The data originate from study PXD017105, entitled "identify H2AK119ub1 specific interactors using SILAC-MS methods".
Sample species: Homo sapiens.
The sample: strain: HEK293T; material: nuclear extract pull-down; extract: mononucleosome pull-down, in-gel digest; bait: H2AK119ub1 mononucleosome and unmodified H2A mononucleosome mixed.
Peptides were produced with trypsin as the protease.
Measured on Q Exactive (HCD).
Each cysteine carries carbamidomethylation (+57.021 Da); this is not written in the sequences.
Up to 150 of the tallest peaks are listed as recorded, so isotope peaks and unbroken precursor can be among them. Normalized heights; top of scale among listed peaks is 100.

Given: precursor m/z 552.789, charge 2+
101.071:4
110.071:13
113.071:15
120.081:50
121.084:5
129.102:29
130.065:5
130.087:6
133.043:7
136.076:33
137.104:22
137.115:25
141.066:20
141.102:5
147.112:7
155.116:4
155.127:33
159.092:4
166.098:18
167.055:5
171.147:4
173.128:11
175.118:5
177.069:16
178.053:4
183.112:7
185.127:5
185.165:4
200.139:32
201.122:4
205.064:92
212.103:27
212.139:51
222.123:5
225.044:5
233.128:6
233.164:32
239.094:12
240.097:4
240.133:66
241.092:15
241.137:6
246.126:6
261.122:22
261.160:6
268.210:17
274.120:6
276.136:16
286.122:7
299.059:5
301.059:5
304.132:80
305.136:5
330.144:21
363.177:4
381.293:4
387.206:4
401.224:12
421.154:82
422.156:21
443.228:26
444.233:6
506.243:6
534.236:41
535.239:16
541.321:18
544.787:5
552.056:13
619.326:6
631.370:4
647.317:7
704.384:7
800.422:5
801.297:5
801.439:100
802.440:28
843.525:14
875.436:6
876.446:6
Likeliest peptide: M[+15.9949]GVPYCIIK[+8.0142]
P(correct): 0.99
Alternatives: nothing close
Molecular formula: C43[13C]6H81N9[15N]2O13S2; Bond coverage: 7 of 8; Taxon: Homo sapiens
Explained peaks:
Imm-C(cam)	133.043
Imm-Y	136.076
y1-H2O	137.115
b2-CH4SO	141.066
y1	155.127
a2	177.069
b2	205.064
b3-CH4SO	240.133
b3-CH4SO iso1	241.137
y2	268.210
a3	276.136
b3-H2O	286.122
b3	304.132
b3 iso1	305.136
y3	381.293
int. CII	387.206
y6^2	401.224
int. PYC	421.154
int. PYC iso1	422.156
int. PYCI	534.236
int. PYCI iso1	535.239
y4	541.321
int. PYCII	647.317
y5	704.384
y6	801.439
y6 iso1	802.440